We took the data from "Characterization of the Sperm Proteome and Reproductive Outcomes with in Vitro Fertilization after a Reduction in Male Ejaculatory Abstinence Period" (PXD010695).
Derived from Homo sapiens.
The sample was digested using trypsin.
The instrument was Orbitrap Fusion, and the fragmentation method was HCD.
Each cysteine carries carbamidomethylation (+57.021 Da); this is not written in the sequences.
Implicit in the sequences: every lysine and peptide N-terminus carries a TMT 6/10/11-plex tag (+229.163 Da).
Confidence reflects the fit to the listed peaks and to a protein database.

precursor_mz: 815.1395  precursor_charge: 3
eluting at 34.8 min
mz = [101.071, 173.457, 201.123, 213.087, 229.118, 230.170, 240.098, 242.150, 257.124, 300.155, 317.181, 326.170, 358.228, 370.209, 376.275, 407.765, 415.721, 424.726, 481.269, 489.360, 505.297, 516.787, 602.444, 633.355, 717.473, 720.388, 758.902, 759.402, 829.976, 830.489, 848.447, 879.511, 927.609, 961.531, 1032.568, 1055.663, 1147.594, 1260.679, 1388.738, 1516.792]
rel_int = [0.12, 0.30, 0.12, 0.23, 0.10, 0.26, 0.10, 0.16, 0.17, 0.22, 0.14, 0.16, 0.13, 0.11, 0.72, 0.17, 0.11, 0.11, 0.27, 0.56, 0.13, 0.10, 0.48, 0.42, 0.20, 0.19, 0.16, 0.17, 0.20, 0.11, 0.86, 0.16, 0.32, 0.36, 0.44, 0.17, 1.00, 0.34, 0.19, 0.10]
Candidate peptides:
1. QFQSQLADLQQLPDILK, 0.99
PTMs: only the fixed ones
Chemical formula: C105[13C]8H185N25[15N]2O32
Precursor error: +3.2 ppm
Intensity explained: 81%
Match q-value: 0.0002
From protein: Outer dense fiber protein 2 (ODF2, Q5BJF6)
Species: Homo sapiens
Ion assignments: 376.275 y1; 489.360 y2; 602.444 y3; 717.473 y4; 407.765 y5^2; 927.609 y6; 1055.663 y7; 358.228 b1; 505.297 b2; 633.355 b3; 720.388 b4; 848.447 b5; 961.531 b6; 1032.568 b7; 1147.594 b8; 1260.679 b9; 1388.738 b10; 1516.792 b11; 201.123 internal-DL-CO; 213.087 internal-PD; 229.118 internal-DL; 242.150 internal-QL; 257.124 internal-QQ; 300.155 internal-LAD; 326.170 internal-LPD; 370.209 internal-LQQ; 101.071 immonium Q; 230.170 tag ion